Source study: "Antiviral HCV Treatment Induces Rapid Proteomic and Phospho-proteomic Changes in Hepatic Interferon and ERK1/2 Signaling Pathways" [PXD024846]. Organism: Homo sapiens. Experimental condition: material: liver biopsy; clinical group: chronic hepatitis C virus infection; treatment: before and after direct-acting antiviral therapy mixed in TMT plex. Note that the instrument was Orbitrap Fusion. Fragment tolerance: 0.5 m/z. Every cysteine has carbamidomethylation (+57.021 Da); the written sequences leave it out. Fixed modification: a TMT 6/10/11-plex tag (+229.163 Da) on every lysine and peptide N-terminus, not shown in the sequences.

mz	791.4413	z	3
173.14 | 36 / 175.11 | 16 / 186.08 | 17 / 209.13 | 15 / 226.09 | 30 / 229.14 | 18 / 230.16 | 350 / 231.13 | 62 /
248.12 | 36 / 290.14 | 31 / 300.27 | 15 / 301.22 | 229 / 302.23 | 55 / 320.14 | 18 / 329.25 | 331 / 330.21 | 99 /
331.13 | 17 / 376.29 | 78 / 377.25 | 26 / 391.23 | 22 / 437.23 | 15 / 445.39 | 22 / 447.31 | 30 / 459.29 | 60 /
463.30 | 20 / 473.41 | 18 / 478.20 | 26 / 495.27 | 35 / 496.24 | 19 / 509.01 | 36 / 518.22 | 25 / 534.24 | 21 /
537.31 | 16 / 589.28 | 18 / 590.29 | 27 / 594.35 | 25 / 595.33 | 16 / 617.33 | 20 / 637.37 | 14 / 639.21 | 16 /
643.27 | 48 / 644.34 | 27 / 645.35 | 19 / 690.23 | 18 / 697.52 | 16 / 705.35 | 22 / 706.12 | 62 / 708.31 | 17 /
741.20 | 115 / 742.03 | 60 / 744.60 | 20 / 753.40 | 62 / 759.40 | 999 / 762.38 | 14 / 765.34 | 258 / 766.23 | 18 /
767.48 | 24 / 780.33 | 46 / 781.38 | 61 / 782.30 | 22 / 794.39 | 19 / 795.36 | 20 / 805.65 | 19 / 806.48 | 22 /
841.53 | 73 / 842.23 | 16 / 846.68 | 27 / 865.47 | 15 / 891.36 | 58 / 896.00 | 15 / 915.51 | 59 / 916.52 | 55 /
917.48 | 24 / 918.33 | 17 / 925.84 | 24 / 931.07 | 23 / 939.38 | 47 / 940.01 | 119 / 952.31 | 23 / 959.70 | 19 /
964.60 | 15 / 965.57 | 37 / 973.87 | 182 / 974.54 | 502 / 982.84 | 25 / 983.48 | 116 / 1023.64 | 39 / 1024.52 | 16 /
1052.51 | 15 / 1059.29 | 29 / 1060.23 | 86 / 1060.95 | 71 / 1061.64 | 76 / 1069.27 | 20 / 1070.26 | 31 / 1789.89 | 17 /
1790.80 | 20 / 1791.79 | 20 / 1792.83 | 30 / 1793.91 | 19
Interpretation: VPS[Phospho]VAEAPQLRPAGTAAAK (0.99)
Modified residues: phosphorylation on S3 | Formula: C96[13C]8H177N26[15N]2O32P | Monoisotopic mass: 2371.3030 Da | Explained intensity: 20% | Cleavages seen: 7 of 18 | Organism: Homo sapiens | Measured neutral mass: 2371.302 Da
Identified fragments: b1 at 329.25 | a1 at 301.22 | y17²⁺ or y18-H3PO4²⁺ at 973.87 | y13²⁺ at 741.20 | y1 at 376.29 | y8 at 915.51 | b3-H3PO4 at 495.27 | y2 at 447.31 | y1 13C at 377.25 | y3 at 518.22 | b4-H3PO4 at 594.35 | y12²⁺ at 705.35 | b7-H3PO4 at 865.47